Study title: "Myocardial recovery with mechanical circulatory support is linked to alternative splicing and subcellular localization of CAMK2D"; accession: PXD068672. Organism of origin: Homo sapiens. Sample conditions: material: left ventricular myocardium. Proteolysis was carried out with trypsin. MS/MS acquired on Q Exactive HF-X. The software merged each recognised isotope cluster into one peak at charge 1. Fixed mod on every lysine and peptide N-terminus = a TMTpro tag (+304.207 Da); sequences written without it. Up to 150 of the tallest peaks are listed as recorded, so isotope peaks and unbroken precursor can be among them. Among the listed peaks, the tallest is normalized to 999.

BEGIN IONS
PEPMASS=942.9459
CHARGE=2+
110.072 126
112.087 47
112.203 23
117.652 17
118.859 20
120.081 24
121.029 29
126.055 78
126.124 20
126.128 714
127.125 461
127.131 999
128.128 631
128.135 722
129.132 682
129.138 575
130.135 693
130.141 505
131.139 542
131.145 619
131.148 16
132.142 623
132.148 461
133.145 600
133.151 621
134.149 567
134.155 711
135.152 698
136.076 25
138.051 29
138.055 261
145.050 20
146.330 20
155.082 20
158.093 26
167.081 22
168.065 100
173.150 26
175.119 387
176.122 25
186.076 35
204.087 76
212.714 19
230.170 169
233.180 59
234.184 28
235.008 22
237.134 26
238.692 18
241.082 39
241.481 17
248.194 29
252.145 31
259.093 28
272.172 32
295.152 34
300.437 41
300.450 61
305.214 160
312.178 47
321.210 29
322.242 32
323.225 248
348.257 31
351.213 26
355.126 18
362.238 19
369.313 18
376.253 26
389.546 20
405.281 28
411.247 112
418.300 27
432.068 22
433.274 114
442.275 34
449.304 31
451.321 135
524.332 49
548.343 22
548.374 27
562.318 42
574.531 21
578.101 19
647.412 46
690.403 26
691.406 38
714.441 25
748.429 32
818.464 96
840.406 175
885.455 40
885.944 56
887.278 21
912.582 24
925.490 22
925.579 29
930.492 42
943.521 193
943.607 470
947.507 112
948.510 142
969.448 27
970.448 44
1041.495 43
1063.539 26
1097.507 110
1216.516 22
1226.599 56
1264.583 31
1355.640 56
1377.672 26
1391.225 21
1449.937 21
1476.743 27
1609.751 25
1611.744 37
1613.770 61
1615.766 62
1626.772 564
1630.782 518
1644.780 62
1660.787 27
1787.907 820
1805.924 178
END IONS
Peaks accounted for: 175.12 y1+, 312.18 y2+, 411.25 y3+, 524.33 y4+, 433.27 b1+, 562.32 b2+, 840.41 b4+, 969.45 b5+, 1097.51 b7+, 158.09 y1-NH3+, 295.15 y2-NH3+, 690.40 y6-H3PO4+, 818.46 y8-H3PO4+, 947.51 y9-H3PO4+, 405.28 a1+, 110.07 imm. H, 112.09 imm. R-NH3, 136.08 imm. Y, 305.21 intact tag, 126.12 reporter, 126.13 reporter, 127.13 reporter, 127.13 reporter, 128.13 reporter, 128.14 reporter, 129.13 reporter, 129.14 reporter, 130.14 reporter, 130.14 reporter, 131.14 reporter, 131.15 reporter, 131.15 reporter, 132.14 reporter, 132.15 reporter, 133.15 reporter, 133.15 reporter, 134.15 reporter, 134.16 reporter, 135.15 reporter, 176.12 y1+ isotope
Assignment: QEYDEAGPS[+79.9663]IVHR
Assignment confidence: firm, 99%
PTMs: phosphorylation on S9 | Elemental formula: C72[13C]7H123N20[15N]2O29P | Theoretical neutral mass: 1883.8739 Da | Precursor error: +1.7 ppm | Intensity explained: 68% | Bond coverage: 9 of 12 | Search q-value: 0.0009